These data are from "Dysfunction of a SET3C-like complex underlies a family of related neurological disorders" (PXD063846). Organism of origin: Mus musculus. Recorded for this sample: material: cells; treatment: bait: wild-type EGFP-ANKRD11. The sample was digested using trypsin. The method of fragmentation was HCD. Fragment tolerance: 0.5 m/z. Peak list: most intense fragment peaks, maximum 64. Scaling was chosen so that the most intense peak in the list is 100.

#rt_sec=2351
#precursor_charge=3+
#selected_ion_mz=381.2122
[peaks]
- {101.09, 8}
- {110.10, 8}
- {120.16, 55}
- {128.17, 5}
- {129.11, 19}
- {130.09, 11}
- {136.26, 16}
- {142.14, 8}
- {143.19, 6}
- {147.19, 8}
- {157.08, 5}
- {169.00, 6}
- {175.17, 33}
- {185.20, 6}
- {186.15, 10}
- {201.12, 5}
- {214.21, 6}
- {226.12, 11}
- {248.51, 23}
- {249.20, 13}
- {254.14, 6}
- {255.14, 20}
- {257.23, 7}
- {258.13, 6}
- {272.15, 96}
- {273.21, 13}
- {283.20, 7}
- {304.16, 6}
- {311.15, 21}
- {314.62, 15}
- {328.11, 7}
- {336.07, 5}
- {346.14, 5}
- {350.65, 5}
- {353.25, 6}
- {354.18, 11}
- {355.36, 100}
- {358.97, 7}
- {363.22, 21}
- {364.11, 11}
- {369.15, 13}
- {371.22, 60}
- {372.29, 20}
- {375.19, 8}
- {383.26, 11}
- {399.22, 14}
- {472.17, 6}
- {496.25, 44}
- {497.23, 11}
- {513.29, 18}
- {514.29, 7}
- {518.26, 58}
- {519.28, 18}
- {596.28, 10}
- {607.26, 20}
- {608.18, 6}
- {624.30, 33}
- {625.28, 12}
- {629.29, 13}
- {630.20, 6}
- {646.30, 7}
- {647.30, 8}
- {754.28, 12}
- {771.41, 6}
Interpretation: [Carbamidomethyl]-RPANQFVPR
Match confidence: likely, 80%
Next best: -
Neutral mass: 1140.615 Da
Ions assigned:
  120.16 F immonium
  157.08 y1-18
  175.17 y1
  186.15 a1 or y3^2
  214.21 b1
  248.51 b4^2
  254.14 y2-18
  255.14 y2-17
  272.15 y2
  283.20 a2
  311.15 b2
  353.25 y3-18
  354.18 a3 or y3-17
  371.22 y3
  372.29 y3+i
  375.19 prec-18^3
  496.25 b4
  497.23 b4+i
  518.26 y4
  519.28 y4+i
  607.26 b5-17
  608.18 b5-17+i
  624.30 b5
  625.28 b5+i
  629.29 y5-17
  630.20 y5-17+i
  646.30 y5
  771.41 b6